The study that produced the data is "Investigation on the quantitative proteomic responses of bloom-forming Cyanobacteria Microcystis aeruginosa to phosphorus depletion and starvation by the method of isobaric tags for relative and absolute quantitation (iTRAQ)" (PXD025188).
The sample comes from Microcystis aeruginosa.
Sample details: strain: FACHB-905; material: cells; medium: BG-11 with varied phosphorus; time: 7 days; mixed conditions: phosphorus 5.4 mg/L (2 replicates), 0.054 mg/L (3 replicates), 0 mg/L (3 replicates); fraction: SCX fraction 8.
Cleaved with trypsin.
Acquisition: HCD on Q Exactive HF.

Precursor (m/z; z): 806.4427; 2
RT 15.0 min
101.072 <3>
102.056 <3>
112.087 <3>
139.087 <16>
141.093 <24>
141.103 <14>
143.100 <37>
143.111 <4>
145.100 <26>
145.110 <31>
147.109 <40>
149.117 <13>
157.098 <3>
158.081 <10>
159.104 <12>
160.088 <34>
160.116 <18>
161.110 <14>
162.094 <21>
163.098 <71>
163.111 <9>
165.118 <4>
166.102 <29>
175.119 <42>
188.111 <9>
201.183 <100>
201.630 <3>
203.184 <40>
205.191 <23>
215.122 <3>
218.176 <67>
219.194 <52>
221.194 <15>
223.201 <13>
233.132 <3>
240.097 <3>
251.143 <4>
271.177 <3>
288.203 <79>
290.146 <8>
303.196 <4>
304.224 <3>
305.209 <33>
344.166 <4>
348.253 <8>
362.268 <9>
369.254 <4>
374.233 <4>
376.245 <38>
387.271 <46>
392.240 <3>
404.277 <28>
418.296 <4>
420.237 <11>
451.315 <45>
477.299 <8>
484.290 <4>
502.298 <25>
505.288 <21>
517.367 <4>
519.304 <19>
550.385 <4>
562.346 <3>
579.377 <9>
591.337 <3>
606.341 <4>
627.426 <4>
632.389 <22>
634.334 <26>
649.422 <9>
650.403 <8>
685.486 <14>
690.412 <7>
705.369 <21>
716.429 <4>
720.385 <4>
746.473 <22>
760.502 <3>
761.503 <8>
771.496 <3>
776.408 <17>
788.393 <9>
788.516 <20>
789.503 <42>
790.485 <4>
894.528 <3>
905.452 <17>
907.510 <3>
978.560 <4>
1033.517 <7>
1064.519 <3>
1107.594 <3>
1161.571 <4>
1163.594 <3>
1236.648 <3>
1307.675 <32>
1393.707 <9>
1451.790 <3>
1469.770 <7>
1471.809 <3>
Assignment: [iTRAQ8plex]-AQ[Deamidated]EAAEQQK[iTRAQ8plex] - 99%
PTMs: an iTRAQ 8-plex tag on the N-terminus, deamidation on Q2 and an iTRAQ 8-plex tag on K9; Chemical formula: C54[13C]14H114N18[15N]2O24; Monoisotopic mass: 1610.8725 Da; Mass error: -1.0 ppm; Bond coverage: 8 of 8; Protein match: Molybdopterin biosynthesis protein (moeB, B0JLR4); Species: Microcystis aeruginosa
Interpreted peaks: 451.315 is y(1), 376.245 is b(1), 634.334 is b(3), 505.288 is b(2), 705.369 is b(4), 905.452 is b(6), 776.408 is b(5), 579.377 is y(2), 348.253 is a(1), 477.299 is a(2), 690.412 is y(3)-NH3, 1033.517 is b(7), 606.341 is a(3), 978.560 is y(6), 1161.571 is b(8), 1236.648 is y(8), 101.072 is Q immonium, 562.346 is y(2)-NH3, 102.056 is E immonium, 907.510 is y(5), 1107.594 is y(7)